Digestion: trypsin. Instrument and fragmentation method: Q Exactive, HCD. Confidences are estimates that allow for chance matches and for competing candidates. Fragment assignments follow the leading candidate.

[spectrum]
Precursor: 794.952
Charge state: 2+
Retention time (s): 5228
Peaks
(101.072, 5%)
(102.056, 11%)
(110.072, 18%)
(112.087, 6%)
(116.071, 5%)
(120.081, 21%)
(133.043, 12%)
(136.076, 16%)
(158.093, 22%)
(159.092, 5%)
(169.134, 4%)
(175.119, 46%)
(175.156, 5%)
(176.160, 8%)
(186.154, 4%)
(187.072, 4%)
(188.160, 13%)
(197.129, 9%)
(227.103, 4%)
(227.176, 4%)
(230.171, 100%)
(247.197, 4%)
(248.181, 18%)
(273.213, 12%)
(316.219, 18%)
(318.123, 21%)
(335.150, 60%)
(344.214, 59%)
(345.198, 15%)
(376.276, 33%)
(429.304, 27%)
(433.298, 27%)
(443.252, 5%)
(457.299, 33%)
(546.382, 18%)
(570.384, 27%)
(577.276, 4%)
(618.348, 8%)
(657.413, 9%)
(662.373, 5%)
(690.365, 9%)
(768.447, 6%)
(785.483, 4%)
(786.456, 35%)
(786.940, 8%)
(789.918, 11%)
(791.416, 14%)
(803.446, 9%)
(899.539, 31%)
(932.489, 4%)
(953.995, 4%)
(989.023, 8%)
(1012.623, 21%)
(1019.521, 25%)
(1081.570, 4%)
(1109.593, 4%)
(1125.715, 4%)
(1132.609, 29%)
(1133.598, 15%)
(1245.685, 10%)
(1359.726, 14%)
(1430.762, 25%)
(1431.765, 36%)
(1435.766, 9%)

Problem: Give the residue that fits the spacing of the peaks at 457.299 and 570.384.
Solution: A residue mass of 113.084, that of leucine or isoleucine (L/I), matches the observed gap of 113.085.

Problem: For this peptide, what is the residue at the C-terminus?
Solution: Arginine [R].

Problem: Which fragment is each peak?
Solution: 175.119 y1 +R; 335.150 y2 +C(cam); 577.276 y4 +LE; 690.365 y5 +L; 803.446 y6 +L; 932.489 y7 +E; 1019.521 y8 +S; 1132.609 y9 +L; 1245.685 y10 +I; 344.214 b1 +(tmt)-N; 457.299 b2 +I; 570.384 b3 +L; 657.413 b4 +S; 786.456 b5 +E; 899.539 b6 +L; 1012.623 b7 +L; 1125.715 b8 +L; 158.093 y1-NH3; 318.123 y2-NH3; 768.447 b5-H2O; 316.219 a1; 429.304 a2; 227.176 internal IL; 443.252 internal ILSE; 102.056 E immonium; 112.087 R-NH3 immonium; 133.043 C(cam) immonium; 230.171 intact tag

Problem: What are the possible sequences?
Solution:
1) (tmt)-NILSELLLEC(cam)R [0.99]

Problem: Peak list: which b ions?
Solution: b1, b2, b3, b4, b5, b6, b7 and b8.